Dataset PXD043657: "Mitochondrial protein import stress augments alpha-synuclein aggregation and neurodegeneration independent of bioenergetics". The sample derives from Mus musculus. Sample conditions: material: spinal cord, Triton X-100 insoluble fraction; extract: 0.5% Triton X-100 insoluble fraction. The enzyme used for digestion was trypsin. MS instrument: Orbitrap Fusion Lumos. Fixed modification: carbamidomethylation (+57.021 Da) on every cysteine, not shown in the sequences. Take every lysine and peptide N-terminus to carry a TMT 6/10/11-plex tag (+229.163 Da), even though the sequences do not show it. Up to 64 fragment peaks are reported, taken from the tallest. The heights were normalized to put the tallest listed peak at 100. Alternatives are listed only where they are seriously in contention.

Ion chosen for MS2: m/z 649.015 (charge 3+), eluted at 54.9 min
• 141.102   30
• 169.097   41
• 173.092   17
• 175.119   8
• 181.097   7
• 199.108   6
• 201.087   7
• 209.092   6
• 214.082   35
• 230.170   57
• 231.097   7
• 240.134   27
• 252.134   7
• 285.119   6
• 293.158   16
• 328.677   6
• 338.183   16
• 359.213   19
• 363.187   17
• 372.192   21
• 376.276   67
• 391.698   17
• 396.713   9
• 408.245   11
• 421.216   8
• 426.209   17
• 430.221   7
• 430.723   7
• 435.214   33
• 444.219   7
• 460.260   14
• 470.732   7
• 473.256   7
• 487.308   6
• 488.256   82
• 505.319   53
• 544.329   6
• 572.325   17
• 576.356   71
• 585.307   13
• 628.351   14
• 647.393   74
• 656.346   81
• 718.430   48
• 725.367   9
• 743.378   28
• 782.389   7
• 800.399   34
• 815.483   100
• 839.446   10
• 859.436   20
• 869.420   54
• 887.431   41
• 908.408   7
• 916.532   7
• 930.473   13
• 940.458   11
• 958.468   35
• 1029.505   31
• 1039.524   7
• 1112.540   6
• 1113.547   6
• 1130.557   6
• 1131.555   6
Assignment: EEPASGSAATPAAAEK (confidence 99%)
Chemical formula: C77[13C]8H139N19[15N]2O30 | Bonds covered: 15 of 15 | From protein: Myristoylated alanine-rich C-kinase substrate (Marcks, P26645) | Organism: Mus musculus | Stretches of unproven order: none
Fragment matches: 141.102: int. PA-CO; 169.097: int. PA; 173.092: int. AT; 181.097: int. TP-H2O; 199.108: int. TP; 201.087: int. AE; 230.170: intact tag; 240.134: int. PAA; 359.213: b1; 376.276: y1; 408.245: y6^2+; 460.260: a2; 487.308: y2-H2O; 488.256: b2; 505.319: y2; 576.356: y3; 585.307: b3; 628.351: a4; 647.393: y4; 656.346: b4; 718.430: y5; 725.367: b5-H2O; 743.378: b5; 782.389: b6-H2O; 800.399: b6; 815.483: y6; 859.436: a7; 869.420: b7-H2O; 887.431: b7; 916.532: y7; 930.473: a8; 940.458: b8-H2O; 958.468: b8; 1029.505: b9; 1112.540: b10-H2O; 1113.547: b10-H2O iso1; 1130.557: b10; 1131.555: b10 iso1